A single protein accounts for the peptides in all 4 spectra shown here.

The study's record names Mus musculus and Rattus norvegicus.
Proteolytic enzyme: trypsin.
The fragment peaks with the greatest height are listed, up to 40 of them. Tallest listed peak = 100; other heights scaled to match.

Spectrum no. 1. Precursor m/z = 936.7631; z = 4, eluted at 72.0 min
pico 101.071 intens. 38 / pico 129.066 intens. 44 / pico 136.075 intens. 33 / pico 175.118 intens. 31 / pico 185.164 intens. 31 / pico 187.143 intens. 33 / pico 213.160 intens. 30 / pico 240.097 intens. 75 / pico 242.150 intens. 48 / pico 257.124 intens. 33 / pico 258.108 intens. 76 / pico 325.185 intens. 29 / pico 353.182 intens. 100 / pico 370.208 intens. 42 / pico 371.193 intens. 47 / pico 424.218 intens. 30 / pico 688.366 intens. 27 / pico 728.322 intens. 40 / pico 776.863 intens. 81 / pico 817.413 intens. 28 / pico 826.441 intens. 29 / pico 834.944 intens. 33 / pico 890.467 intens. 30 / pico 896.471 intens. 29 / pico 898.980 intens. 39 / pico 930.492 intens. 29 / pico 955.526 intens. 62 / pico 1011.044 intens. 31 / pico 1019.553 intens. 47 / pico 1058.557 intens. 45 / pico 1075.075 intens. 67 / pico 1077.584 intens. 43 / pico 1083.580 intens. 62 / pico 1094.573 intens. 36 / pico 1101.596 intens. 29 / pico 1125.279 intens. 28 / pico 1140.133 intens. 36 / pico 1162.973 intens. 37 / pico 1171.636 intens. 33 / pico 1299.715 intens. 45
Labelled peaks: 101.071 imm Q | 175.118 y_1 | 240.097 b_2-H2O | 242.150 QL internal | 257.124 QQ internal | 258.108 b_2 | 353.182 b_3-H2O | 370.208 QIQ internal | 371.193 b_3 | 424.218 b_4-H2O | 688.366 y_5 | 817.413 y_6 | 826.441 y_13-NH3++ | 834.944 y_13++ | 890.467 y_14-NH3++ | 898.980 y_14++ | 930.492 y_7 | 955.526 y_15++ | 1011.044 y_16-NH3++ | 1019.553 y_16++ | 1058.557 y_8 | 1075.075 y_17-NH3++ | 1077.584 b_9-H2O | 1083.580 y_17++ | 1101.596 y_26+++ | 1125.279 y_27+++ | 1140.133 y_18++ | 1162.973 y_28+++ | 1171.636 y_9 | 1299.715 y_10
Interpretation: EQLAQQRLQLEQIQQLQQQLQLQLEEQKQR
Probability correct: 0.99

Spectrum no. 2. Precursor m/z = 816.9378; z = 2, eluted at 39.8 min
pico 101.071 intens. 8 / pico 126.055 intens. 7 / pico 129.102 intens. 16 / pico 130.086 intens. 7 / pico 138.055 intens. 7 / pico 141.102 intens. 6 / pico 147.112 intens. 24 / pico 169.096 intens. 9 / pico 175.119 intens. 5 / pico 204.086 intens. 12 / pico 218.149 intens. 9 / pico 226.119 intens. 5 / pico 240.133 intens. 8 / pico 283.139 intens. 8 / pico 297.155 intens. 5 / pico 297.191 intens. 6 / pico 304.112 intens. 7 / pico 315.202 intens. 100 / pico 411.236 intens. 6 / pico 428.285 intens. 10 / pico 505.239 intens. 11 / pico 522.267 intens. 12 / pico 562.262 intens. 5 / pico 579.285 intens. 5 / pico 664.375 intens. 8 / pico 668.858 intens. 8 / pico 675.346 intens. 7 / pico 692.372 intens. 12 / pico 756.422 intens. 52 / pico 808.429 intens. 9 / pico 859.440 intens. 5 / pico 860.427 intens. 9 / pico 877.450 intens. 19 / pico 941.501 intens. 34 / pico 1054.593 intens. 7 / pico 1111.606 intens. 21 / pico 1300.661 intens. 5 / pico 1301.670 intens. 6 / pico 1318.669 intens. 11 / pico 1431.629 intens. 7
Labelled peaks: 101.071 imm Q | 129.102 y_1-H2O | 130.086 y_1-NH3 | 141.102 PA-CO internal | 147.112 y_1 | 169.096 PA internal | 218.149 y_2 | 226.119 PQ internal | 240.133 b_2 | 283.139 GPQ internal | 297.155 b_3 | 297.191 y_3-H2O | 315.202 y_3 | 411.236 KGPQ internal | 428.285 y_4 | 505.239 b_5-NH3 | 522.267 b_5 | 562.262 b_6-NH3 | 579.285 b_6 | 664.375 a_7 | 668.858 y_14++ | 675.346 b_7-NH3 | 692.372 b_7 | 756.422 y_8 | 808.429 p-NH3++ | 859.440 b_9-H2O | 860.427 b_9-NH3 | 877.450 b_9 | 941.501 y_10 | 1054.593 y_11 | 1111.606 y_12 | 1300.661 b_14-H2O | 1301.670 b_14-H2O 13C | 1318.669 b_14
Interpretation: [-17.0265]-QKGPQGLGQPSGSLPAK
Probability correct: 0.99

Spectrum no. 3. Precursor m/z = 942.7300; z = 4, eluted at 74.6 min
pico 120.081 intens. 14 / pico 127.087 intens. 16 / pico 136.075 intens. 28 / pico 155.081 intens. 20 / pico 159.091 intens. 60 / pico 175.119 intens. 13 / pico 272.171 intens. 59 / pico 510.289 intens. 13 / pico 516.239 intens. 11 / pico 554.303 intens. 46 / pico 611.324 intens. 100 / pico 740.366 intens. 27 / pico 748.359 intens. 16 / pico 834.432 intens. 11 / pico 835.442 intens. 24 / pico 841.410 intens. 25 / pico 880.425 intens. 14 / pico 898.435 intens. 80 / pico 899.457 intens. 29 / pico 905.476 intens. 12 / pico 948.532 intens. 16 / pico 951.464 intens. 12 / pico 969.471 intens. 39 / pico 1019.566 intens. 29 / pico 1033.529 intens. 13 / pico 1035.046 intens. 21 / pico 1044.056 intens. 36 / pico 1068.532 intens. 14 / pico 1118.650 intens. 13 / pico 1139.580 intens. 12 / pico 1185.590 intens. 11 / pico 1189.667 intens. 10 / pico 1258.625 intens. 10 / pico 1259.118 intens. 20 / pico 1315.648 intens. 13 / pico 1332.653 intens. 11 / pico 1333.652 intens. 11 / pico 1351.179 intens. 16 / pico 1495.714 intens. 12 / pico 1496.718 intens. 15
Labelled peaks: 120.081 imm F | 127.087 a_2 | 136.075 imm Y | 155.081 b_2 | 159.091 imm W | 175.119 y_1 | 272.171 y_2 | 554.303 y_5 | 611.324 y_6 | 740.366 y_7 | 834.432 b_9 | 841.410 y_8 | 880.425 y_9-H2O | 898.435 y_9 | 905.476 b_10 | 951.464 y_10-H2O | 969.471 y_10 | 1033.529 b_11 | 1035.046 y_21-H2O++ | 1044.056 y_21++ | 1068.532 y_11 | 1139.580 y_12 | 1258.625 b_24++ | 1259.118 b_24++ 13C | 1332.653 b_14 | 1333.652 b_14 13C | 1495.714 b_15 | 1496.718 b_15 13C
Interpretation: GPPPAATELAQNGQYWPPLTHAAFIAVAGTEGPGQPR
Probability correct: 0.99

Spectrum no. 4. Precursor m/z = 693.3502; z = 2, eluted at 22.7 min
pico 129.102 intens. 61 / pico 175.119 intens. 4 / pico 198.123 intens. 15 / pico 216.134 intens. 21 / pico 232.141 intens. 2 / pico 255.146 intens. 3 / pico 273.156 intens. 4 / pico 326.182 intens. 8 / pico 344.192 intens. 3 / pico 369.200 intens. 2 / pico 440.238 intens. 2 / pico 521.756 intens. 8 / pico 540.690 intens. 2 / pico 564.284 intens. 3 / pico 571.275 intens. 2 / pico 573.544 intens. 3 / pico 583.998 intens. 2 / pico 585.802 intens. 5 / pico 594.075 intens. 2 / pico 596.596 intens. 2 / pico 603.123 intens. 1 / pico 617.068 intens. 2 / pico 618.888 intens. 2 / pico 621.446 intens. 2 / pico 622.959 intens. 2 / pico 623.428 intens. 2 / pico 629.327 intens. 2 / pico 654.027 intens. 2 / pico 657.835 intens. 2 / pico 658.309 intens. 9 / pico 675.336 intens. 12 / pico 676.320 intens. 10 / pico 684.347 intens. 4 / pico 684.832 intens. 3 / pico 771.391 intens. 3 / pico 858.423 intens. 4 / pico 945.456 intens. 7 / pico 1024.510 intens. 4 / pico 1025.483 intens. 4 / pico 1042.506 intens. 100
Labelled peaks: 175.119 y_1 | 198.123 SK-H2O internal | 216.134 SK internal | 232.141 y_2 | 255.146 GSK-H2O internal | 273.156 GSK internal | 326.182 b_4-H2O | 344.192 b_4 | 369.200 y_3 | 440.238 y_4 | 521.756 y_10++ | 571.275 y_5 | 585.802 y_11++ | 629.327 y_12++ | 657.835 y_13++ | 658.309 y_6 | 684.347 p-H2O++ | 684.832 p-NH3++ | 771.391 y_7 | 858.423 y_8 | 945.456 y_9 | 1024.510 y_10-H2O | 1025.483 y_10-NH3 | 1042.506 y_10
Interpretation: AGSKPSSLSMAHGR
Probability correct: 0.99

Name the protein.
Protein bassoon (Bsn, O88737, Mus musculus).